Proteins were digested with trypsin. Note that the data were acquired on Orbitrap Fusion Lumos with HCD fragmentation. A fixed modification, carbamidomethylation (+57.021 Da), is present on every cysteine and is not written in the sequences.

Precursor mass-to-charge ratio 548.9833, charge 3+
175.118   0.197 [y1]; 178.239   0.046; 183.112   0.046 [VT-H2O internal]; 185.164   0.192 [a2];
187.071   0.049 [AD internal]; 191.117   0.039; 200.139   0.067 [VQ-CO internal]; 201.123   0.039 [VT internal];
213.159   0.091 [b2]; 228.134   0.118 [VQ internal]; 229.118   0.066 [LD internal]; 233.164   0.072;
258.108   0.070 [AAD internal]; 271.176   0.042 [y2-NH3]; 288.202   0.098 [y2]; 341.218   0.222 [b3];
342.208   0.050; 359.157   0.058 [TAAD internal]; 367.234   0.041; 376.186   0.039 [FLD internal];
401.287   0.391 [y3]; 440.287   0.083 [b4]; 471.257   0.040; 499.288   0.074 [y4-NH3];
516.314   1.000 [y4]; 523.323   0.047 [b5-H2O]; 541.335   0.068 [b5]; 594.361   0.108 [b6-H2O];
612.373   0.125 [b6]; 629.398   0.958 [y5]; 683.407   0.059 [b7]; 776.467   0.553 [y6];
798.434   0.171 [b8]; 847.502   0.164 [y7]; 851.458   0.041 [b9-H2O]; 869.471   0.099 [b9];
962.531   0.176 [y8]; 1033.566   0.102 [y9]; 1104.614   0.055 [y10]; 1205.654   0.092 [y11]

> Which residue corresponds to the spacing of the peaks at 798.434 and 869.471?
A difference of 71.037 is observed; it matches alanine (A), residue mass 71.037.

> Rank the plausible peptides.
{"IVQVTAADAFLDLIR": "very high, 99%"}

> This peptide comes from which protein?
Excitatory amino acid transporter 1 (Slc1a3, P56564), residues 161 to 175.